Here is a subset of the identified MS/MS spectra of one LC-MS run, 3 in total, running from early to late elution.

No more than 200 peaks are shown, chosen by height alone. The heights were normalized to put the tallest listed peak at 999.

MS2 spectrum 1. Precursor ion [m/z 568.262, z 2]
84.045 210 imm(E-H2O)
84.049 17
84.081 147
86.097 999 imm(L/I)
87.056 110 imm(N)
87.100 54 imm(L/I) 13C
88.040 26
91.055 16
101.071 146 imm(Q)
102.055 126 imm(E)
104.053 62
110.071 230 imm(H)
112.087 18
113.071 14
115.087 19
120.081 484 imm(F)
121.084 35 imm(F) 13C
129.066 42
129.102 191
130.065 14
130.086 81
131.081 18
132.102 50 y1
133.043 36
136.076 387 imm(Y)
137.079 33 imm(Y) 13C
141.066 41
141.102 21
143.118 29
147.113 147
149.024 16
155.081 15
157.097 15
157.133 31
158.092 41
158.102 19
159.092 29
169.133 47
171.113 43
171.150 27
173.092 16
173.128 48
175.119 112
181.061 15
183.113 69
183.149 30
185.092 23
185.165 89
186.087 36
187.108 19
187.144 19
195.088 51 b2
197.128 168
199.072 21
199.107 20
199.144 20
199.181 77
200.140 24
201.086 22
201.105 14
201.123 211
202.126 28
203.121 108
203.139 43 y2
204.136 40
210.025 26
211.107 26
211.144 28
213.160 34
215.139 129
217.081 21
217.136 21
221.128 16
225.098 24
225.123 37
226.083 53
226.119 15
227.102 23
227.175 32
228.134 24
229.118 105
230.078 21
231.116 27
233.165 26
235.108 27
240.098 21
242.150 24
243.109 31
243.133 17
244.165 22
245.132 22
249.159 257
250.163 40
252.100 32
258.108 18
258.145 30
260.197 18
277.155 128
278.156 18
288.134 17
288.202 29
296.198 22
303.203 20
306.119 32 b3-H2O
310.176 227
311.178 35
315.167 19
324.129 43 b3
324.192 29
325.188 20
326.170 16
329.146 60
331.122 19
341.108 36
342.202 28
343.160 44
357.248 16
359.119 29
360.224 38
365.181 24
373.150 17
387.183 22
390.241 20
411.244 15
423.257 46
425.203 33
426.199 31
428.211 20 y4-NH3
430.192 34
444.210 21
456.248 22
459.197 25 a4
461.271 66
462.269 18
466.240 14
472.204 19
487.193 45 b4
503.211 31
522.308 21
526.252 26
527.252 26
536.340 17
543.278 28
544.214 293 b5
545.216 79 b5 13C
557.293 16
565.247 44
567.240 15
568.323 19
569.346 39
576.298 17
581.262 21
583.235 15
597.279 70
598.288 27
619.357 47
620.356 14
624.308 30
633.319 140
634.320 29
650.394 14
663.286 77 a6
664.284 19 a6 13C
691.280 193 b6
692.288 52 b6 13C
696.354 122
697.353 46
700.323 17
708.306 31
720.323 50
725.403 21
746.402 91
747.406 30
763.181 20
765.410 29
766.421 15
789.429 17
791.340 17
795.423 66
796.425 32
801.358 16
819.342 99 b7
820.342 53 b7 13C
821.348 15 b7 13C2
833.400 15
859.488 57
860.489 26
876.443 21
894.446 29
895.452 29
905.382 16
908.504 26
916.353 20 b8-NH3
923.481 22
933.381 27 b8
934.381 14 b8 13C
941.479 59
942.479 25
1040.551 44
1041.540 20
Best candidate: HGEYGFQNAL
Confidence: very likely
Chemical formula: C51H70N14O16
Termini: one end was not made by the enzyme
Residues whose order the peaks leave open: H1-G2

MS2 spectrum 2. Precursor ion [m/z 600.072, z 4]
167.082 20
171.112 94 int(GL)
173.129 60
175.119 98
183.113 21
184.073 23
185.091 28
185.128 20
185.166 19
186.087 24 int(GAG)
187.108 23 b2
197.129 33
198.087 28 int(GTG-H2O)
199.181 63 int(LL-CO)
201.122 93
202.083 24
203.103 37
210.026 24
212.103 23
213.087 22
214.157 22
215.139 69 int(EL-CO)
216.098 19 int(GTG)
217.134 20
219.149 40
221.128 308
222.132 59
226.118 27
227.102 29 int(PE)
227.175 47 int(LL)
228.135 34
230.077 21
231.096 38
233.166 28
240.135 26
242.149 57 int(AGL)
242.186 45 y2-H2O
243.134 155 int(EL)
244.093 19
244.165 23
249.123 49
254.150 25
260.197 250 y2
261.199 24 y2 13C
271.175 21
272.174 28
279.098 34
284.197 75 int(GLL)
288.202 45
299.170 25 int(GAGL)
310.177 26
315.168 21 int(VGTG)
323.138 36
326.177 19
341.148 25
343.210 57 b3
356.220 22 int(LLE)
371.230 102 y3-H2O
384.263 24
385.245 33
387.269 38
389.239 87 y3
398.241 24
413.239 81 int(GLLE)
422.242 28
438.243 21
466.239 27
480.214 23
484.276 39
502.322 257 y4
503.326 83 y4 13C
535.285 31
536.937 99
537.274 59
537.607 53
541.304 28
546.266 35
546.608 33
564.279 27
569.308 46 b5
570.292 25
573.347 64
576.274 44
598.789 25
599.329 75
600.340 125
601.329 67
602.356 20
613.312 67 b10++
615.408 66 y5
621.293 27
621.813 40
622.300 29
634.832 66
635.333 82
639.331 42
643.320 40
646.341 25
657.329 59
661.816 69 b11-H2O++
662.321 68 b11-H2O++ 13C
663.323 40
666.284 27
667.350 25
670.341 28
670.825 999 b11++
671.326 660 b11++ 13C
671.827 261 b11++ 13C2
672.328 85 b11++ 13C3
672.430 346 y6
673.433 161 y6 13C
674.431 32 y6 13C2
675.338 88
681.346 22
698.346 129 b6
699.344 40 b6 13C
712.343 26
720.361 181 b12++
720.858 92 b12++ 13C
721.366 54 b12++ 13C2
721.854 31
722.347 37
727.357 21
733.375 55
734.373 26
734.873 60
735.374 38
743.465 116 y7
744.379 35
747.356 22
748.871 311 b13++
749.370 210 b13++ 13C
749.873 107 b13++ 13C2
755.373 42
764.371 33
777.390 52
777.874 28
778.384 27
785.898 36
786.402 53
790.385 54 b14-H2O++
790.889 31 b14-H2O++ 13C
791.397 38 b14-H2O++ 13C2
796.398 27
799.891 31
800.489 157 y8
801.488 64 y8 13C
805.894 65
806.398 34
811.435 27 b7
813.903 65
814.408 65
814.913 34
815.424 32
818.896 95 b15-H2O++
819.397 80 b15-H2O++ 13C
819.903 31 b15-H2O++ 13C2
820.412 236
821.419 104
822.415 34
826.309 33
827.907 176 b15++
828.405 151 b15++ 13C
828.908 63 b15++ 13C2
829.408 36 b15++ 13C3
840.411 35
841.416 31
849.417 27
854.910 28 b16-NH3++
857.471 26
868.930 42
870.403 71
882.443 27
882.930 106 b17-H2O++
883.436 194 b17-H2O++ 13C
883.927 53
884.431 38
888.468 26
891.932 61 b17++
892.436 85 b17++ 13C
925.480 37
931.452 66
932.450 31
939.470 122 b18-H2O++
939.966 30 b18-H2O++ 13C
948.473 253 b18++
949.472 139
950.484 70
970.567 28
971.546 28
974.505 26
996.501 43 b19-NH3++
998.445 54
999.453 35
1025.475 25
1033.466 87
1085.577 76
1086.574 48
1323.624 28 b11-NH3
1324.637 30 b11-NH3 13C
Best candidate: VSRPEELREEDVGTGAGLLEIK
Confidence: near certain
Chemical formula: C102H173N29O37
Termini: one end was not made by the enzyme
Residues whose order the peaks leave open: V1-S2, P4-E5, R8-E10, I21-K22

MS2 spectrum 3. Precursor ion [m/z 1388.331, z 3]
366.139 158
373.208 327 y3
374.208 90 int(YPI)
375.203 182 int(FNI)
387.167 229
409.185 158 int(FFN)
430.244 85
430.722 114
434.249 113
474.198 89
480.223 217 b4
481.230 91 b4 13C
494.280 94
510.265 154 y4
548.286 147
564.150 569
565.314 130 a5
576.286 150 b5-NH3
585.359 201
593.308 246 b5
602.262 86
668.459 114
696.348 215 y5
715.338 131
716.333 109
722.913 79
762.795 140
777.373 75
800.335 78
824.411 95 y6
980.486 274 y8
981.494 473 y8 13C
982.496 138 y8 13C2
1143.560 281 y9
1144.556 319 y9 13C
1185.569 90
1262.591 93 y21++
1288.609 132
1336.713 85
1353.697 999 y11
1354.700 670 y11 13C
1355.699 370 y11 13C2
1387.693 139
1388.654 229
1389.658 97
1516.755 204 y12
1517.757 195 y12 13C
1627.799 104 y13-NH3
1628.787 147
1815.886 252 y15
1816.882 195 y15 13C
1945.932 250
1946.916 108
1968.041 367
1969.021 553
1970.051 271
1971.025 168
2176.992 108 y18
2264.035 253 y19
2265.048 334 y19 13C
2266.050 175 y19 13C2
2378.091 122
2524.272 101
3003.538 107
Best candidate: AFFNILTTNTDGNIDFISTMEGNQYPIYGVQWHPEK isolated at M+2
Confidence: very likely
Chemical formula: C190H274N46O58S
Residues whose order the peaks leave open: A1-N4, L6-D15, F16-I17, T19-E21, G22-Q24, P26-I27, G29-V30, P34-K36

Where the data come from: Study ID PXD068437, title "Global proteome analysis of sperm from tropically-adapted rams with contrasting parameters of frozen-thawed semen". The analysed material came from Ovis aries. Experimental condition: strain: hair sheep. Proteins were cut into peptides with trypsin. Tandem mass spectra were obtained on Q Exactive Plus.